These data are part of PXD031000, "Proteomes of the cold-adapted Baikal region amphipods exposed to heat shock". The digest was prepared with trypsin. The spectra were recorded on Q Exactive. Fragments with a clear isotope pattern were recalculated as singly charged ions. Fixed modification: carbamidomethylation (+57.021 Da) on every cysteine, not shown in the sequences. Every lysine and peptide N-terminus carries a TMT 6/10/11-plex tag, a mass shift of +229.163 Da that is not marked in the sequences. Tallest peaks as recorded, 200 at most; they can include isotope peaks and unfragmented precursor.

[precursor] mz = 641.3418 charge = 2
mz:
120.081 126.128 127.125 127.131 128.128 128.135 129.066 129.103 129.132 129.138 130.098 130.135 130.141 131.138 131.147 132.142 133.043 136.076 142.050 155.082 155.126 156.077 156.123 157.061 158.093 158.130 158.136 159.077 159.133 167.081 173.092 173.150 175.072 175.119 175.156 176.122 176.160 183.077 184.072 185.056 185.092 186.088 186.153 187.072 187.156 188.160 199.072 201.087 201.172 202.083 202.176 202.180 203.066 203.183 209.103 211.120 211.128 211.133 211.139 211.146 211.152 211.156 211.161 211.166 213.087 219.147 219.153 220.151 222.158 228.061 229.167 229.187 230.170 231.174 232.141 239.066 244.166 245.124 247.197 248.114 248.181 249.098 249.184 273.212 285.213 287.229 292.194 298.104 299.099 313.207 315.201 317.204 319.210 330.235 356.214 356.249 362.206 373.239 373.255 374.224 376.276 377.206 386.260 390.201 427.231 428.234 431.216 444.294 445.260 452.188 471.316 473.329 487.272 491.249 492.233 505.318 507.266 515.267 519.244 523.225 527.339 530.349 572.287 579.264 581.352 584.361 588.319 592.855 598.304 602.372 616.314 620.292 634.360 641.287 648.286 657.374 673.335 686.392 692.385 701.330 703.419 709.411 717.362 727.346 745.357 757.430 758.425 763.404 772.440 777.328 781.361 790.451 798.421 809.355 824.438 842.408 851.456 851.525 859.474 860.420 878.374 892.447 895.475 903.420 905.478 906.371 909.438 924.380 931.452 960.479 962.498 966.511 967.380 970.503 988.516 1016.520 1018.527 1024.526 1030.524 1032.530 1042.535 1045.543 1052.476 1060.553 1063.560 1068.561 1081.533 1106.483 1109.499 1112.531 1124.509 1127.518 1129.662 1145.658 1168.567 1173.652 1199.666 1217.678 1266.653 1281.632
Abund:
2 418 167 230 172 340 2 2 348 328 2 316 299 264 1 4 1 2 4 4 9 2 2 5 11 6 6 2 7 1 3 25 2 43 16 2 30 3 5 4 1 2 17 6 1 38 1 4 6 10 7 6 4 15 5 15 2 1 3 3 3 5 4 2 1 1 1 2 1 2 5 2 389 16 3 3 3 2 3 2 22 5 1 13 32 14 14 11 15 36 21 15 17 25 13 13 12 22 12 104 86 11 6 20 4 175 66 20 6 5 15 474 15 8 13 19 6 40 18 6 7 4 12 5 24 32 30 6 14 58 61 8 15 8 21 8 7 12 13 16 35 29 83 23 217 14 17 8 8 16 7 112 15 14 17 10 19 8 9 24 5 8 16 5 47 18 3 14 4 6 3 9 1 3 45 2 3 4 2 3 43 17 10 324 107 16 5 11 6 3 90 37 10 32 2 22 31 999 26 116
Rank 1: M(ox)DSTEPK (99%)
Modifications: oxidation on M1
Bond coverage: 6 of 6
Measured neutral mass: 1280.669 Da
Stretches of unproven order: none
Peak identities: 126.128 (tag reporter), 127.125 (tag reporter), 127.131 (tag reporter), 128.128 (tag reporter), 128.135 (tag reporter), 129.132 (tag reporter), 129.138 (tag reporter), 130.135 (tag reporter), 130.141 (tag reporter), 131.138 (tag reporter), 131.147 (tag reporter), 132.142 (tag reporter M+1), 230.170 (whole tag), 231.174 (whole tag M+1), 376.276 (y1+), 377.206 (b1+), 428.234 (b2-CH4SO+), 473.329 (y2+), 492.233 (b2+), 515.267 (b3-CH4SO+), 579.264 (b3+), 584.361 (y3-H2O+), 602.372 (y3+), 616.314 (b4-CH4SO+), 686.392 (y4-NH3+), 703.419 (y4+), 745.357 (b5-CH4SO+), 772.440 (y5-H2O+), 781.361 (a5+), 790.451 (y5+), 809.355 (b5+), 842.408 (b6-CH4SO+), 905.478 (y6+)